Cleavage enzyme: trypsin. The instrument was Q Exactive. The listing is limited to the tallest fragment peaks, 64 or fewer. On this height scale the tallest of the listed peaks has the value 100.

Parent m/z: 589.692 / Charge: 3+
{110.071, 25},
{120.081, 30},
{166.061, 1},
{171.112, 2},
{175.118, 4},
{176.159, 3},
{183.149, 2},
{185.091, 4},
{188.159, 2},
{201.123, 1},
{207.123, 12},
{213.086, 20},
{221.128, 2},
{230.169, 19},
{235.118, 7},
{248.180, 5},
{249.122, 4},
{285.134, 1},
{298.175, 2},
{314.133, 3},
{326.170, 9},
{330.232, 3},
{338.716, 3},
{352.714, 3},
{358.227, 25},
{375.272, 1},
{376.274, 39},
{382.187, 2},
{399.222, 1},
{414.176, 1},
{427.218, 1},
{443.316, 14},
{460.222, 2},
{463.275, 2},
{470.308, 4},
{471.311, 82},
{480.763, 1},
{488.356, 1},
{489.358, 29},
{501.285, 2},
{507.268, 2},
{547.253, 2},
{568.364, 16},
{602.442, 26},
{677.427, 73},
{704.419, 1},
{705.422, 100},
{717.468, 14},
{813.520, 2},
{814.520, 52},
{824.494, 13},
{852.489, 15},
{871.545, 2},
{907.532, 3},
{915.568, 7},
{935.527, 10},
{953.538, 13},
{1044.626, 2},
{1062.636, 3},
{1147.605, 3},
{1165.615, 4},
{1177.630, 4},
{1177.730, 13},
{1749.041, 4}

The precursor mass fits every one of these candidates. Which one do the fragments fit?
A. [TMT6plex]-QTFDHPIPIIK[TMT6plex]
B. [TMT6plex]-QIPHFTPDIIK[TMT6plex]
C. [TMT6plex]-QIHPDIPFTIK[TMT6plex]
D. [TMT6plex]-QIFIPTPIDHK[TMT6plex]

Option B.

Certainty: 99%
Fragment assignments:
y_1 376.274
y_2 489.358
y_3 602.442
y_4 717.468
y_5 814.520
y_6 915.568
y_7 1062.636
b_1 358.227
b_2 471.311
b_3 568.364
b_4 705.422
b_5 852.489
b_6 953.538
b_8 1165.615
y_7-H2O 1044.626
b_6-H2O 935.527
b_8-H2O 1147.605
a_1 330.232
a_2 443.316
a_4 677.427
a_5 824.494
internal PD-CO 185.091
internal PH-CO 207.123
internal PD 213.086
internal FT-CO 221.128
internal PH 235.118
internal FT 249.122
internal HF 285.134
internal TPD 314.133
internal PDI 326.170
internal PHF 382.187
internal TPDI 427.218
immonium H 110.071
immonium F 120.081
whole tag 230.169